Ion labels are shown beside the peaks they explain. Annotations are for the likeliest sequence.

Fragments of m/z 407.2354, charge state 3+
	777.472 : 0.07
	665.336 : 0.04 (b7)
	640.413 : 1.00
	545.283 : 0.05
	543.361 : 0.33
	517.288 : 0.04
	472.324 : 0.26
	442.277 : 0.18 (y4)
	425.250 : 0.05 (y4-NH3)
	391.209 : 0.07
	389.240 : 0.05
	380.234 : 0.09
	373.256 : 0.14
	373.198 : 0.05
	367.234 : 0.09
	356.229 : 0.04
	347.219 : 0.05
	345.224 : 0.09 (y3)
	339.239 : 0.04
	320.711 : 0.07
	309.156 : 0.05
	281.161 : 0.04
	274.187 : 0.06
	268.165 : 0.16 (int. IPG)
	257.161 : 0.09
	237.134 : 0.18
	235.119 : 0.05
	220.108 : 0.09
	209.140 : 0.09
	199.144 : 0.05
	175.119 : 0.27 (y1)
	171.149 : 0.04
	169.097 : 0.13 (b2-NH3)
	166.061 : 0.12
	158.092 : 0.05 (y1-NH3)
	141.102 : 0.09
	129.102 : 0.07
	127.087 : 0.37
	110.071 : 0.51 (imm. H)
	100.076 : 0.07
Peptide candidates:
#1 KGHAVGDIPGIR | 0.90
Modified residues: none; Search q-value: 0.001; Protein: Small ribosomal subunit protein uS12 (O3P69_017525, D2DT26); Protein positions: 108-119; Order not shown by the fragments: K1-D7, G10-I11

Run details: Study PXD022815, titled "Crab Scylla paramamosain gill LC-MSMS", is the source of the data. The sample is from Scylla paramamosain. Digestion enzyme: trypsin. Mass spectrometer: Orbitrap Fusion Lumos. Fragmentation method: HCD.